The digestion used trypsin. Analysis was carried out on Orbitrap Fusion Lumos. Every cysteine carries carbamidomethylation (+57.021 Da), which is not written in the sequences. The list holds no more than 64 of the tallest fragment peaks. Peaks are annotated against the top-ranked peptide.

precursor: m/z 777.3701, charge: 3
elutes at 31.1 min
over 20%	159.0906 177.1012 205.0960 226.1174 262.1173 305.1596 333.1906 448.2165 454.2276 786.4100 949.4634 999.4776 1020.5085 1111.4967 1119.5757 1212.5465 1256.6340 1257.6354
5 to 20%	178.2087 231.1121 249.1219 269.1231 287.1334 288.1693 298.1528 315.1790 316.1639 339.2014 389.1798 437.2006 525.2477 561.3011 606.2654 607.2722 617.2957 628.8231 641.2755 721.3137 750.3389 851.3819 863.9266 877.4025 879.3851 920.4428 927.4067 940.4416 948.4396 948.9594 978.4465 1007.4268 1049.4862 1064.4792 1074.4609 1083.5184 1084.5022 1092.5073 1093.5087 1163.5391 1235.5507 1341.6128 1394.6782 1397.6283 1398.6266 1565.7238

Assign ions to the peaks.
y2 +WK (333.1906); y3 +D (448.2165); y4 +I (561.3011); y6 +PQ (786.4100); y7 +Y (949.4634); y8 +A (1020.5085); y9 +V (1119.5757); y10 +H (1256.6340); y10 2+ (628.8231); y15 2+ (920.4428); y16 2+ +G (948.9594); b2 +FG (205.0960); b3 +G (262.1173); b11 (1074.4609); b12 2+ +H (606.2654); b20 2+ (1092.5073); y2-H2O (315.1790); y2-NH3 (316.1639); y16-NH3 2+ (940.4416); y20-NH3 2+ (1083.5184); a2 (177.1012); internal-PQ (226.1174); internal-GGAT (287.1334); internal-PQI (339.2014); internal-YPQ (389.1798); internal-PQID (454.2276); W immonium (159.0906); y10 13C (1257.6354)

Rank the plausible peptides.
FGGATGNFNAHHVAYPQIDWK
Probability correct: 99%

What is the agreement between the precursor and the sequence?
The error is -6.2 ppm, given a calculated m/z of 777.3749.

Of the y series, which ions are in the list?
y2, y3, y4, y6, y7, y8, y9, y10, y15 and y16.